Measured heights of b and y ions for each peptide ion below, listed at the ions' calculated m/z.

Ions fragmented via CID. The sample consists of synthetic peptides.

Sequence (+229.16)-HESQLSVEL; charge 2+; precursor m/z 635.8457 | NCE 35
pic 261.145 / 3 y2+
pic 356.185 / 2 b4++
pic 412.727 / 8 b5++
pic 447.245 / 31 y4+
pic 456.243 / 6 b6++
pic 496.272 / 27 b2+
pic 505.777 / 7 b7++
pic 560.329 / 3 y5+
pic 570.298 / 100 b8++
pic 583.304 / 2 b3+
pic 711.362 / 4 b4+
pic 824.446 / 9 b5+
pic 911.478 / 5 b6+
pic 1010.547 / 13 b7+

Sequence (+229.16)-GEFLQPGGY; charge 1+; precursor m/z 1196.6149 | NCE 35
pic 416.234 / 13 b2+
pic 563.303 / 21 b3+
pic 676.387 / 30 b4+
pic 804.445 / 100 b5+
pic 958.520 / 2 b7+
pic 1015.541 / 4 b8+

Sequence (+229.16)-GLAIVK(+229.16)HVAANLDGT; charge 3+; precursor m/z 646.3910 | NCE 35
pic 471.313 / 8 b3+
pic 519.241 / 4 y5+
pic 520.865 / 50 b6++
pic 584.397 / 12 b4+
pic 589.395 / 88 b7++
pic 590.278 / 100 y6+
pic 638.929 / 15 b8++
pic 661.315 / 8 y7+
pic 674.447 / 58 b9++
pic 683.465 / 8 b5+
pic 709.966 / 42 b10++
pic 760.384 / 4 y8+
pic 766.987 / 58 b11++
pic 823.530 / 12 b12++
pic 881.043 / 12 b13++
pic 897.442 / 8 y9+
pic 909.554 / 8 b14++

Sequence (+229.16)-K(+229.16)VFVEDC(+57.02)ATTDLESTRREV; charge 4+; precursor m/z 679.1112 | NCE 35
pic 280.169 / 6 y4++
pic 294.218 / 9 b1++
pic 343.752 / 12 b2++
pic 374.209 / 12 y6++
pic 402.542 / 6 y10+++
pic 403.230 / 9 y3+
pic 417.286 / 21 b3++
pic 466.820 / 18 b4++
pic 495.272 / 88 y8++
pic 531.342 / 27 b5++
pic 552.786 / 6 y9++
pic 559.331 / 6 y4+
pic 587.428 / 6 b1+
pic 588.855 / 48 b6++
pic 594.604 / 3 y15+++
pic 603.310 / 6 y10++
pic 627.627 / 15 y16+++
pic 660.379 / 9 y5+
pic 668.870 / 24 b7++
pic 686.497 / 3 b2+
pic 689.352 / 3 y12++
pic 704.389 / 24 b8++
pic 747.411 / 6 y6+
pic 754.913 / 15 b9++
pic 769.367 / 39 y13++
pic 771.072 / 9 b16+++
pic 805.437 / 6 b10++
pic 826.881 / 18 y14++
pic 833.565 / 6 b3+
pic 862.950 / 100 b11++
pic 866.120 / 6 b18+++
pic 891.402 / 15 y15++
pic 932.633 / 6 b4+
pic 940.936 / 15 y16++
pic 984.013 / 3 b13++
pic 989.537 / 3 y8+
pic 1014.471 / 15 y17++
pic 1064.005 / 9 y18++

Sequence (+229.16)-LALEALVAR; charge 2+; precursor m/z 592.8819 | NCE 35
pic 175.119 / 12 y1+
pic 246.156 / 3 y2+
pic 329.698 / 2 y6++
pic 343.254 / 45 b1+
pic 345.224 / 3 y3+
pic 386.240 / 6 y7++
pic 414.291 / 37 b2+
pic 458.309 / 5 y4+
pic 527.375 / 27 b3+
pic 529.346 / 89 y5+
pic 656.418 / 81 b4+
pic 658.388 / 27 y6+
pic 727.455 / 75 b5+
pic 771.472 / 38 y7+
pic 840.539 / 87 b6+
pic 842.509 / 100 y8+
pic 939.608 / 47 b7+
pic 1010.645 / 31 b8+

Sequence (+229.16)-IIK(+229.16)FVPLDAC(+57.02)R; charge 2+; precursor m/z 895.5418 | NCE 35
pic 317.652 / 3 y5++
pic 335.150 / 2 y2+
pic 343.254 / 23 b1+
pic 406.187 / 96 y3+
pic 415.713 / 2 y7++
pic 456.338 / 7 b2+
pic 489.247 / 2 y8++
pic 521.214 / 7 y4+
pic 530.370 / 29 b5++
pic 578.897 / 2 b6++
pic 634.298 / 3 y5+
pic 635.439 / 10 b7++
pic 667.876 / 13 y9++
pic 692.952 / 43 b8++
pic 724.418 / 43 y10++
pic 728.471 / 9 b9++
pic 731.350 / 79 y6+
pic 808.486 / 17 b10++
pic 813.596 / 41 b3+
pic 830.419 / 22 y7+
pic 960.665 / 51 b4+
pic 977.487 / 30 y8+
pic 1059.733 / 86 b5+
pic 1156.786 / 1 b6+
pic 1269.870 / 8 b7+
pic 1334.745 / 14 y9+
pic 1384.897 / 100 b8+
pic 1447.829 / 29 y10+
pic 1455.934 / 5 b9+
pic 1615.965 / 13 b10+